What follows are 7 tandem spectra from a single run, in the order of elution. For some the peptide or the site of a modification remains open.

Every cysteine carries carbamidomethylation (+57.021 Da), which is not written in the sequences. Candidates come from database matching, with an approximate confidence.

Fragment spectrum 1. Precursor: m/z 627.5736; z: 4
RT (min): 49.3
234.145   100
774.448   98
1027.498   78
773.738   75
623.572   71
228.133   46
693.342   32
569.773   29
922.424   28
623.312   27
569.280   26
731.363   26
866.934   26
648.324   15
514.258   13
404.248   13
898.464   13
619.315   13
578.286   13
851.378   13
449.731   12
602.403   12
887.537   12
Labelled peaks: -
ID: unassigned

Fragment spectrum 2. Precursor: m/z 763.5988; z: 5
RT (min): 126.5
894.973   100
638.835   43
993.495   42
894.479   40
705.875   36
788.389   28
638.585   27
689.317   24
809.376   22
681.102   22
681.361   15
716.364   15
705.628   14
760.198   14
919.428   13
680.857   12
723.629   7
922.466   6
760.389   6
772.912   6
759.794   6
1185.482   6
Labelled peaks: 993.50: y9, 809.38: y7, 716.36: b14 2+, 922.47: y8, 772.91: b15 2+, 759.79: parent-NH3 5+
ID: RHTKPNPMAGVQGGIVEKEAPLHASNVAIFNGETNK selected as M+2
ID confidence: low
Lower-ranked matches: -

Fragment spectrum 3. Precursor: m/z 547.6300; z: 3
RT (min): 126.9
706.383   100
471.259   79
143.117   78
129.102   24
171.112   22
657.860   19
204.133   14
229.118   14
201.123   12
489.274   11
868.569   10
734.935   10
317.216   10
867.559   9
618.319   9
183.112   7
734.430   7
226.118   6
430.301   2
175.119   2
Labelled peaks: 706.38: y12 2+, 471.26: y12 3+, 143.12: internal GL-CO, 171.11: internal GL, 657.86: y11 2+, 229.12: b2, 201.12: a2, 489.27: y4, 618.32: y5, 175.12: y1
ID: LDPGLRQELESQVR selected as M+1
ID confidence: high
Lower-ranked matches: -
Modifications: none
Source protein: Tellurite resistance TerB family protein (PP_1487, Q88MT1)
Position in protein: 209-222

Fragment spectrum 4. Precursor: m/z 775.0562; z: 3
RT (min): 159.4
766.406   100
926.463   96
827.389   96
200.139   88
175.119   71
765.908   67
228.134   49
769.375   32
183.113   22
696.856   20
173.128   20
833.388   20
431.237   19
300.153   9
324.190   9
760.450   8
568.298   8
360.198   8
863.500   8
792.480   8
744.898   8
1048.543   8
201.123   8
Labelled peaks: 926.46: y9, 827.39: y8, 200.14: a2, 175.12: y1, 228.13: b2, 833.39: y16-NH3 2+, 431.24: y4, 300.15: internal IEG, 324.19: b3-NH3, 568.30: y5, 360.20: y3
ID: QVIEGLQQGTQDVVGAMHAGQR selected as M+1
ID confidence: moderate
Lower-ranked matches: -

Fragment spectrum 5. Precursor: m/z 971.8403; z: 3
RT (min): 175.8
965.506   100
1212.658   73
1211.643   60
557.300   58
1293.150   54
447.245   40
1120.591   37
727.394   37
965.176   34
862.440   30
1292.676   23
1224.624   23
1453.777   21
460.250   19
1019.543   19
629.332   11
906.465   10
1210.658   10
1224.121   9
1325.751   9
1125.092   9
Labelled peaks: 965.51: parent-NH3 3+, 447.25: b5-H2O, 1120.59: y10, 727.39: y13 2+, 965.18: parent-H2O 3+, 1292.68: y24 2+, 1224.62: y23 2+ iso1, 1453.78: y13, 460.25: y4, 1019.54: y9, 629.33: y11 2+, 906.47: y8, 1224.12: y23 2+
ID: AAGKHAQGTIAYTTSPVHTIEAFVNQAK selected as M+2
ID confidence: moderate
Lower-ranked matches: AAGKHAQ[+0.9840]GTIAYTTSPVHTIEAFVNQAK selected as M+1, very low
The extra dalton could be deamidation or an isotope peak.
Source protein: Pyruvate carboxylase subunit B (pycB, Q88C37)
Position in protein: 135-162

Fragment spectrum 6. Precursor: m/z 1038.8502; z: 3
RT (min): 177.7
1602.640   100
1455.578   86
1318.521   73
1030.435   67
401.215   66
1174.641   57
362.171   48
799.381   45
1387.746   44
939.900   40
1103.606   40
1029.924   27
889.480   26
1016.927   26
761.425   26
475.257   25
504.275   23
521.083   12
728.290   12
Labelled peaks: 1174.64: y13, 1387.75: y16, 1103.61: y12, 889.48: y10, 761.43: y9, 504.28: y6
ID: DVSATSMKGNYNEASVAGGVATLQASVTGAAGK selected as M+2
ID confidence: low
Lower-ranked matches: DVSATAM[+15.9949]KGNYNEASVAGGVATLQASVTGAAGK selected as M+2, very low
More than one peptide fits the precursor and some of the fragments.

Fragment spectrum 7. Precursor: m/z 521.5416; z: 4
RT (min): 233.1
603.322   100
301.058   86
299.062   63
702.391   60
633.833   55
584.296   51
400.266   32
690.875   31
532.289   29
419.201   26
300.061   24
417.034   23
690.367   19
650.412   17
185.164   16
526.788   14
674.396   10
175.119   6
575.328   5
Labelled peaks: 603.32: b5, 702.39: b6, 633.83: y10 2+, 584.30: y9 2+, 400.27: y3, 690.88: y11 2+ iso1, 532.29: b4, 419.20: b3, 690.37: y11 2+, 650.41: y5, 526.79: y8 2+, 674.40: a6, 175.12: y1, 575.33: a5
ID: RFDLAVLVDCLEHLPKR selected as M+2
ID confidence: very high
Lower-ranked matches: -
Modifications: only the fixed ones
Source protein: Uncharacterized protein (PP_1120, Q88NT4)
Position in protein: 64-80

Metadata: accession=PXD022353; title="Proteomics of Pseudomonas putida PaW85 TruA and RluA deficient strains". Sample source (organism): Pseudomonas putida KT2440. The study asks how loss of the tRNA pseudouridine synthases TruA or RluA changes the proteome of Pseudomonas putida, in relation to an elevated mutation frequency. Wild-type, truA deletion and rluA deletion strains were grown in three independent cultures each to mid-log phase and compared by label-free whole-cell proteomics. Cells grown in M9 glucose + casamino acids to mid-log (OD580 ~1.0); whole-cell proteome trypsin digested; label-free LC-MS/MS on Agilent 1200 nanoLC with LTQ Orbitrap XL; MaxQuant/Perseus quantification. Sample conditions: strain: PaW85 (KT2440 isogenic); material: whole cells; genotype: truA deletion; medium: M9 glucose + casamino acids; time: mid-log phase. Peptides were produced with trypsin as the protease. The mass spectrometer used for acquisition was LTQ Orbitrap XL.